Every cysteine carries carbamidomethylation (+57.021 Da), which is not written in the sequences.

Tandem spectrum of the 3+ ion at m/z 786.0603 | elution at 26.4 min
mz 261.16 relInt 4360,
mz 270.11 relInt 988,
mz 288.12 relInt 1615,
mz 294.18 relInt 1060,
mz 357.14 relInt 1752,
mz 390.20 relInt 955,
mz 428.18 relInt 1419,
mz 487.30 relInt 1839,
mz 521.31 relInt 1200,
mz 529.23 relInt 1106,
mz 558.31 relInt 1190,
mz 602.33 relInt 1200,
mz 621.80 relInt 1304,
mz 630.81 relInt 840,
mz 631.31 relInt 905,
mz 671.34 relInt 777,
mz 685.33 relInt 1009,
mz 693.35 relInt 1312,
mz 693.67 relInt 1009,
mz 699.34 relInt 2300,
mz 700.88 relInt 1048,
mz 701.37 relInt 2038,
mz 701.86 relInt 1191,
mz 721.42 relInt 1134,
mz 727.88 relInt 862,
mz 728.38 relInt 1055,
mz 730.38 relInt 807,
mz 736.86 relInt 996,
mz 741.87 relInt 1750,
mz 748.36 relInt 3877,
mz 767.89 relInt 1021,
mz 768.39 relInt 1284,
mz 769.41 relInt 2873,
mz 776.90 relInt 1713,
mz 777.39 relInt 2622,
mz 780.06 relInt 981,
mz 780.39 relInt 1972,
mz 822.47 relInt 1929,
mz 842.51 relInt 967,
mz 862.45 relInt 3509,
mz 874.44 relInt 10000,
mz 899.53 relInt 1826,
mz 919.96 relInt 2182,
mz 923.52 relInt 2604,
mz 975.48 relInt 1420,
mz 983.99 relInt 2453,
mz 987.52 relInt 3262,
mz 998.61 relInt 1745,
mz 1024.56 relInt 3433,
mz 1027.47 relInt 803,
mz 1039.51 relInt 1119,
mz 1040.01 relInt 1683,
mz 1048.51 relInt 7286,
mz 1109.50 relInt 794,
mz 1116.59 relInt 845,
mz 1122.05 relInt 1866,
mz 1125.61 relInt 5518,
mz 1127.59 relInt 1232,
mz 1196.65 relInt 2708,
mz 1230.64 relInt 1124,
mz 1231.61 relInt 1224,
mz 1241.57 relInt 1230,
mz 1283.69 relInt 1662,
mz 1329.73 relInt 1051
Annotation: 487.30 -> y4+; 602.33 -> y5+; 730.38 -> y6+; 874.44 -> y8+; 987.52 -> y9+; 558.31 -> y10++; 1230.64 -> y11+; 700.88 -> y13++; 769.41 -> y14++; 862.45 -> y15++; 919.96 -> y16++; 983.99 -> y17++; 1048.51 -> y18++; 699.34 -> y18+++; 1122.05 -> y19++; 748.36 -> y19+++; 261.16 -> b2+; 390.20 -> b3+; 1027.47 -> b8+; 1241.57 -> b10+; 685.33 -> b11++; 741.87 -> b12++; 975.48 -> y17-NH3++; 1039.51 -> y18-H2O++; 1040.01 -> y18-NH3++; 1109.50 -> b9-NH3+; 780.06 -> parent-H2O+++; 780.39 -> parent-NH3+++
Shortlist:
1. LFEQDWHAVDKISGQDQALR, 0.99
Formula: C104H158N30O33; Error: -0.7 ppm; Intensity explained: 54%; From protein: Uncharacterized protein (MXAN_6084, Q1CZF4); Location: 84-103

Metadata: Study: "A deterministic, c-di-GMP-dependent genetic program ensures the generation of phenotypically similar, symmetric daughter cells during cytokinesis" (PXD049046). Taxon: Myxococcus xanthus. Proteins were proteolysed with trypsin. Fragmentation was carried out by HCD, with Orbitrap Exploris 480 as the instrument.